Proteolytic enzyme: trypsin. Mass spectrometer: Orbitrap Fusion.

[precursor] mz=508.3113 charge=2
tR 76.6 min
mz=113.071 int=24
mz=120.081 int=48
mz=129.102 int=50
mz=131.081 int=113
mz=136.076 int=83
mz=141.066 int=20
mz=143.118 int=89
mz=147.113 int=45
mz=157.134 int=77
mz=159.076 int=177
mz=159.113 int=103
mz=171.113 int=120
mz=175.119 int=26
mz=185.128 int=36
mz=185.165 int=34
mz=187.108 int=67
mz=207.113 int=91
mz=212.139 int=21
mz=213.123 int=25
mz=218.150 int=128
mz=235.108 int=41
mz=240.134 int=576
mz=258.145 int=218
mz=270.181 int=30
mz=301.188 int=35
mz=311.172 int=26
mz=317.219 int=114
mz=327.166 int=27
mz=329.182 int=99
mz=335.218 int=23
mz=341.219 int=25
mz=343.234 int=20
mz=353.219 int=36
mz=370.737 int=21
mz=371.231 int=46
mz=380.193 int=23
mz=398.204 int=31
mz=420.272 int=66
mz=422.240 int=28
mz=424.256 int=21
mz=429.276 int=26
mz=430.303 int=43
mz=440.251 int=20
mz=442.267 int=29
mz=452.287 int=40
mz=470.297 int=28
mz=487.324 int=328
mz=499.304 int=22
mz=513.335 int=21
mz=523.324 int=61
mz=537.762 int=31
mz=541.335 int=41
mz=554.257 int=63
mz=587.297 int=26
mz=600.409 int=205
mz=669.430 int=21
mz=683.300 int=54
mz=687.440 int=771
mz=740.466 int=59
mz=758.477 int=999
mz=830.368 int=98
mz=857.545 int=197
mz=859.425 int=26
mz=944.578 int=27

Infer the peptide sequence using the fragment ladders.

A precursor at m/z 508.3113 with charge 2+ means a neutral mass of 1014.608 Da.

y ladder, read from the C-terminal end, beginning with water plus a proton (19.018):
y1 147.113: +128.095 = K
y2 218.150: +71.037 = A
y3 317.219: +99.069 = V
y4 430.303: +113.084 = L/I
y5 487.324: +57.021 = G
y6 600.409: +113.085 = L/I
y7 687.440: +87.031 = S
y8 758.477: +71.037 = A
y9 857.545: +99.068 = V
y10 944.578: +87.033 = S
From the final y ion to the full peptide (MH+): 71.04 = A

b series read N-terminus first; origin at a proton (1.007):
b2 159.076: +158.069 = tentatively A + S, or G + T, order unknown
b3 258.145: +99.069 = V
b4 329.182: +71.037 = A

Matched peptide: ASVASIGLVAK. Calculated mass: 1014.607 Da. Note that the steps do not separate L from I.

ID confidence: 99%
Matched peaks:
- y8, 758.477
- y7, 687.440
- b3-H2O, 240.134
- y5, 487.324
- b3, 258.145
- y6, 600.409
- y9, 857.545
- b2, 159.076
- y2, 218.150
- internal-VA, 171.113
- y3, 317.219
- a2, 131.081
- internal-SV-CO, 159.113
- b4, 329.182
- internal-VA-CO, 143.118
- internal-SV, 187.108
- y9-H2O²⁺, 420.272
- y8-H2O, 740.466
- y1-H2O, 129.102
- y8-NH3²⁺, 371.231
- y1, 147.113
- y4, 430.303
- a4, 301.188
- b5-H2O, 398.204
- internal-GLV, 270.181
- y5-NH3, 470.297
- y10, 944.578
- b4-H2O, 311.172
- y9²⁺, 429.276
- internal-GLVA, 341.219
- y7-H2O²⁺, 335.218
- prec-H2O²⁺, 499.304
- y8-H2O²⁺, 370.737
- y7-H2O, 669.430
- b2-H2O, 141.066